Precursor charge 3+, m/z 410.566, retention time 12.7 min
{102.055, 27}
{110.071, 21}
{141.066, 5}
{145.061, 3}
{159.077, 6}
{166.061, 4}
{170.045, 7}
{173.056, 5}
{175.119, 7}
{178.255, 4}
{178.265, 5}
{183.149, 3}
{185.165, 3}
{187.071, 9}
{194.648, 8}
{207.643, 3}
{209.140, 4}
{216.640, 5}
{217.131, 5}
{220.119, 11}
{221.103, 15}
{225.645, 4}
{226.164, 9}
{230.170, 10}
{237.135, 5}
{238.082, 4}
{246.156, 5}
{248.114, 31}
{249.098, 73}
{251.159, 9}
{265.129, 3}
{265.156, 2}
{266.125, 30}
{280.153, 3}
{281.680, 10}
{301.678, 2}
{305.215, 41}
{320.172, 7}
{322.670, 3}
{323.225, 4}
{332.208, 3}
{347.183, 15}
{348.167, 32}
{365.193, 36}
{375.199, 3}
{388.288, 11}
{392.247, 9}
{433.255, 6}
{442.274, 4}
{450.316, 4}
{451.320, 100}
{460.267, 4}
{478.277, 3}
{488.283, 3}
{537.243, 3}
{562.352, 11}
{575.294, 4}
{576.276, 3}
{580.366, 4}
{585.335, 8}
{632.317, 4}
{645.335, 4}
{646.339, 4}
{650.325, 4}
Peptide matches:
1) QHVIDGEK(tmtpro) (prob. 98%)
Mods: a TMTpro tag on K8
Elemental formula: C47[13C]7H89N13[15N]2O17
Calculated mass: 1228.6736 Da
Intensity explained: 72%
Protein: Proliferation-associated protein 2G4 (Pa2g4, P50580)
Residues: 192-199
Taxon: Mus musculus
Assignments: 102.055 is immonium E, 110.071 is immonium H, 145.061 is int. DG-CO, 159.077 is int. GE-CO, 173.056 is int. DG, 187.071 is int. GE, 209.140 is int. HV-CO, 226.164 is y1^2, 237.135 is int. HV, 248.114 is b2-H2O, 249.098 is b2-NH3, 266.125 is b2, 281.680 is y2-H2O^2, 305.215 is tag ion, 347.183 is b3-H2O, 348.167 is b3-NH3, 365.193 is b3, 433.255 is y5^2, 451.320 is y1, 460.267 is b4-H2O, 478.277 is b4, 562.352 is y2-H2O, 575.294 is b5-H2O, 576.276 is b5-NH3, 580.366 is y2, 632.317 is b6-H2O, 650.325 is b6

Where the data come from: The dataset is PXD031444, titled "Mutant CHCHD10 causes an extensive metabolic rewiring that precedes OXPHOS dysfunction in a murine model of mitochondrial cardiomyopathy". The sample derives from Mus musculus. Conditions of this sample: material: heart. Protein cleavage by trypsin. The spectra come from Orbitrap Fusion Lumos, and fragmentation was by HCD.